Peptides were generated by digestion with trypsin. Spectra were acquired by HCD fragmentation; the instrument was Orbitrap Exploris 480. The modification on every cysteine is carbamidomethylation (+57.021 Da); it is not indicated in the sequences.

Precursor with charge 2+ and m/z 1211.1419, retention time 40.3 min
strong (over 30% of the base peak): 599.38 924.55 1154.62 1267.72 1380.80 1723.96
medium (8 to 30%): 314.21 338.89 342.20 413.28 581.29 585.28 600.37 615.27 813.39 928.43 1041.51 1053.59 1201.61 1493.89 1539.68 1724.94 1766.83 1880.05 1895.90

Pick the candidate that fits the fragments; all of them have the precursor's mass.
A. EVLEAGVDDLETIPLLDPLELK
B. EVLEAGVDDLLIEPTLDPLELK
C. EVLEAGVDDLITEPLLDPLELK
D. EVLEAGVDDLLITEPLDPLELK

The answer is D.

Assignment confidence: strong, 90%
Identified fragments: 314.21 is a3; 342.20 is b3; 581.29 is b6-H2O; 599.38 is y5; 813.39 is b8; 924.55 is y8; 928.43 is b9; 1041.51 is b10; 1053.59 is y9; 1154.62 is y10; 1267.72 is y11; 1380.80 is y12; 1493.89 is y13; 1723.96 is y15; 1880.05 is y17